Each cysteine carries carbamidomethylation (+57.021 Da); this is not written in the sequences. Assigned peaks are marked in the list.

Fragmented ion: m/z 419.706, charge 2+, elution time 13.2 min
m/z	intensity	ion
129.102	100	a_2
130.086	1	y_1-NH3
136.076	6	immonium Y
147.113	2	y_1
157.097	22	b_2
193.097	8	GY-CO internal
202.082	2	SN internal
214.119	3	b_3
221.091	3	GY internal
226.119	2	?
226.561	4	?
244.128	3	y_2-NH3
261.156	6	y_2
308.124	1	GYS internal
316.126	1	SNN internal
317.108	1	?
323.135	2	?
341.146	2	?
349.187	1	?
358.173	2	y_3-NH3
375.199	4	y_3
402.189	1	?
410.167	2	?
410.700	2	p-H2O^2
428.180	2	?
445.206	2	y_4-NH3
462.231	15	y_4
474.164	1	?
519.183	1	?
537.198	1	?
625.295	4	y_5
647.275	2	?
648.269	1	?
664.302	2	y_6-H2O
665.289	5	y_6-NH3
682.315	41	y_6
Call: GVGYSNNK - firm
Calculated mass: 837.3981 Da | Backbone bonds with an ion: 6 of 7 | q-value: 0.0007 | From protein: Ig-like domain (Group 3) (CBS1_04245, A0ABX5QRR5) | Protein positions: 149-156 | Protein's organism: Fervidobacterium changbaicum | Precursor neutral mass: 837.397 Da | Order taken from the database: G1-V2

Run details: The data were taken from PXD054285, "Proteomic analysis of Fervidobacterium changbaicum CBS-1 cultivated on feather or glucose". Species: Fervidobacterium changbaicum. Experimental condition: strain: CBS-1; genome: CP026721. Enzyme: trypsin. Instrument for these spectra: Orbitrap Exploris 480.